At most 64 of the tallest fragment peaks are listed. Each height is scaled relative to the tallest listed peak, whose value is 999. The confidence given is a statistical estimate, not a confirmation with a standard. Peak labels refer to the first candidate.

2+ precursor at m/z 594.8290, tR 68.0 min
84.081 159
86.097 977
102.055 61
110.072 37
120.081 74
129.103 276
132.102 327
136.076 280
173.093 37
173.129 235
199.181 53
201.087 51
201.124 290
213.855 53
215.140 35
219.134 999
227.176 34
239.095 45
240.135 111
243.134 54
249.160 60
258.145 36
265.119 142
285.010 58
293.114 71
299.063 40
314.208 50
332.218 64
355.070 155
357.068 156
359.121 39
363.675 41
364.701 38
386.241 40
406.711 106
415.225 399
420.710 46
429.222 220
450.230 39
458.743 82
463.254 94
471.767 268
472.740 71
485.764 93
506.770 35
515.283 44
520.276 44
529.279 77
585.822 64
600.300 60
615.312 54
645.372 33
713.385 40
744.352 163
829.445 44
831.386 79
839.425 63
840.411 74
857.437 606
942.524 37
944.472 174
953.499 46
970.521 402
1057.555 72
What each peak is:
132.102  y1
219.134  y2
332.218  y3
258.145  b2
386.241  b3
615.312  b5
744.352  b6
857.437  b7
429.222  b7^2+
970.521  b8
485.764  b8^2+
1057.555  b9
529.279  b9^2+
201.124  y2-H2O
314.208  y3-H2O
240.135  b2-H2O
363.675  b6-H2O^2+
839.425  b7-H2O
840.411  b7-NH3
420.710  b7-NH3^2+
953.499  b8-NH3
520.276  b9-H2O^2+
829.445  a7
942.524  a8
585.822  prec-H2O^2+
199.181  int. IL-CO
215.140  int. EI-CO
227.176  int. IL
243.134  int. EI
359.121  int. NDE
84.081  immonium K-NH3
86.097  immonium L/I
102.055  immonium E
ID: KEKNDEILSL (prob. 99%)
Modifications: none; Mass error: +3.1 ppm; Organism: Homo sapiens

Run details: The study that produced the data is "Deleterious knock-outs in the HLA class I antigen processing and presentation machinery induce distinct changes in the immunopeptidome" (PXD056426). Taxon: Homo sapiens. Conditions of this sample: strain: HAP1; material: cultured cells; extract: HLA class I immunopeptides (W6/32 immunoprecipitation). Prep note: protease digestion skipped. MS2 spectra: HCD, acquired on Q Exactive HF.